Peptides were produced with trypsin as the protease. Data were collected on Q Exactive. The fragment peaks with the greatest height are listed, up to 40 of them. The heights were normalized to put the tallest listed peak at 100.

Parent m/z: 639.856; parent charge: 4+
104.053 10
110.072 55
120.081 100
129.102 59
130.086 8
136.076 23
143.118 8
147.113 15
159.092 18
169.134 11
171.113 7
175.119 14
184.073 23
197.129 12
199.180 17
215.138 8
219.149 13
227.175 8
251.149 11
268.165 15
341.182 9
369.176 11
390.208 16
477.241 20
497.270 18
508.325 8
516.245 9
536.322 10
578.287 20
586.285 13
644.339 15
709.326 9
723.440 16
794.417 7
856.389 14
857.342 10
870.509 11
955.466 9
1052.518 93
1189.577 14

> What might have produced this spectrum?
LLKPN[Deamidated]GVFVATLLHPVFMTSGASR
Match confidence: 90%

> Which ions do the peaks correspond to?
ion	m/z
M immonium	104.05
H immonium	110.07
F immonium	120.08
int. VA-CO	143.12
b3-H2O²⁺	169.13
int. VA	171.11
y1	175.12
int. PV	197.13
a2	199.18
int. TL	215.14
b2	227.18
int. LH	251.15
int. KPN[Deamidated]	341.18
int. PN[Deamidated]GV	369.18
y4	390.21
y5	477.24
int. PN[Deamidated]GVF	516.25
y6	578.29
y11-H2O²⁺	586.29
y7	709.33
b7	723.44
y15²⁺	794.42
y8	856.39
b8	870.51
y9	955.47
y10	1052.52
y11	1189.58